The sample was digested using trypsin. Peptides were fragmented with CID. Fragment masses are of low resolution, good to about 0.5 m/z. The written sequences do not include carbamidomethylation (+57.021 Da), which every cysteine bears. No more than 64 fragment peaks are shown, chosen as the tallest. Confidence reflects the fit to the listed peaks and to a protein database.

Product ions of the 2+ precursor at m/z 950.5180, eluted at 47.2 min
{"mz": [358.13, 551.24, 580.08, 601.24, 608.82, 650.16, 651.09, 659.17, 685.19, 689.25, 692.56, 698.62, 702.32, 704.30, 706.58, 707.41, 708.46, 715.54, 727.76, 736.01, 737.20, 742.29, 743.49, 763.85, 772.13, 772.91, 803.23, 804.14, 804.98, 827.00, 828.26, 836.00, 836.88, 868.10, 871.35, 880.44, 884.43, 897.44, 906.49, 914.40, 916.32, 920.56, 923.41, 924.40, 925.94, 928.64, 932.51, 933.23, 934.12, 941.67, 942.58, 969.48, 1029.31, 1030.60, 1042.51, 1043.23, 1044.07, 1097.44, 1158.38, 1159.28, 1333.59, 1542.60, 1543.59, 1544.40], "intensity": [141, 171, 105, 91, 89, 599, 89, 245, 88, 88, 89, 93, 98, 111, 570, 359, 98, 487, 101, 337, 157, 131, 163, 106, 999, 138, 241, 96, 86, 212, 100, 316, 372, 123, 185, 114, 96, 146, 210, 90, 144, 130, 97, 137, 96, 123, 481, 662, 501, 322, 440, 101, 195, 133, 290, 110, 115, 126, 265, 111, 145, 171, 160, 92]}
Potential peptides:
  SLNDHHVLLEGTLLKPN (prob. 99%)
Formula: C84H138N24O26 | Monoisotopic mass: 1899.0214 Da | Precursor mass error: +0.0 ppm | Matched intensity: 28% | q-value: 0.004
Matched peaks: 358.13 -> y3 | 685.19 -> y6 | 742.29 -> y7 | 871.35 -> y8 | 1097.44 -> y10 | 1333.59 -> y12 | 736.01 -> y13^2 | 803.23 -> b7 | 916.32 -> b8 | 1029.31 -> b9 | 1158.38 -> b10 | 715.54 -> b13^2 | 1542.60 -> b14 | 836.00 -> b15^2 | 884.43 -> b16^2 | 941.67 -> precursor-H2O^2 | 804.14 -> b7 M+1 | 1159.28 -> b10 M+1 | 1543.59 -> b14 M+1